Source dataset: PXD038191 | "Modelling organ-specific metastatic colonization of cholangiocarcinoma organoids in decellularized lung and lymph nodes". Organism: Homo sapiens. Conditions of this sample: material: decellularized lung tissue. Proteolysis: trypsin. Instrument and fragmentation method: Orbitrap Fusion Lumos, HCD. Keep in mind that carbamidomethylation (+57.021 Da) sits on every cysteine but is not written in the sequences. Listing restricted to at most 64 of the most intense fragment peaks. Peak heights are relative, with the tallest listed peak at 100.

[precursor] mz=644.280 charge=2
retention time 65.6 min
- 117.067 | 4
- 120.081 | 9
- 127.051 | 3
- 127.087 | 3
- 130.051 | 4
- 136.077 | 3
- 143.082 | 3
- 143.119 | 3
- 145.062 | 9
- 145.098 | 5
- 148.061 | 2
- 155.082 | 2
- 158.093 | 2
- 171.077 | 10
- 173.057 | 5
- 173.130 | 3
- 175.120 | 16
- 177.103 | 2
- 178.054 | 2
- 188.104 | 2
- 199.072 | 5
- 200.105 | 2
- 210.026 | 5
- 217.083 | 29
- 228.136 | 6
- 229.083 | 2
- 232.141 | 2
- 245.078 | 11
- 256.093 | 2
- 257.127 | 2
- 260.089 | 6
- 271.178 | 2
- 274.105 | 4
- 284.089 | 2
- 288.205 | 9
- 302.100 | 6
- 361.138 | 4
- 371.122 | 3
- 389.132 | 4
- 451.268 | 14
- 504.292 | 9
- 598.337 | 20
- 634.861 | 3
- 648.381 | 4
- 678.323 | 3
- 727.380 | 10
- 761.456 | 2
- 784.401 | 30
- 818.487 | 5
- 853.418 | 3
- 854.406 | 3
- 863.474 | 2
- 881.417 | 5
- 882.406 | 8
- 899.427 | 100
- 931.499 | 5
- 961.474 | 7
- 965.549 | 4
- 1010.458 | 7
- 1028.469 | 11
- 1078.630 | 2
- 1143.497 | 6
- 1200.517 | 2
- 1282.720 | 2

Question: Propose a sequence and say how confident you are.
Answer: SGN[Deamidated]EN[Deamidated]GEFYLR
Posterior probability: 99%

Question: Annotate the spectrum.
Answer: a2 = 117.067, immonium F = 120.081, b2-H2O = 127.051, immonium Y = 136.077, b2 = 145.062, y1-NH3 = 158.093, internal-GN[Deamidated] = 173.057, y1 = 175.120, internal-N[Deamidated]E-CO = 217.083, internal-N[Deamidated]E = 245.078, b3 = 260.089, y2-NH3 = 271.178, internal-GN[Deamidated]E-H2O = 284.089, y2 = 288.205, internal-GN[Deamidated]E = 302.100, a4 = 361.138, b4-H2O = 371.122, b4 = 389.132, y3 = 451.268, y4 = 598.337, y5 = 727.380, y6 = 784.401, y7-H2O = 881.417, y7-NH3 = 882.406, y7 = 899.427, y8-H2O = 1010.458, y8 = 1028.469, y9 = 1143.497, y10 = 1200.517

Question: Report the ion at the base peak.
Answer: m/z 899.427 is due to y7, that is, the last 7 residues (NGEFYLR), charge 1+.

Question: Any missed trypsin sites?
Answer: No missed sites.

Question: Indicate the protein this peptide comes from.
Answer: EGF-containing fibulin-like extracellular matrix protein 1 (EFEMP1, Q12805), residues 430 to 440.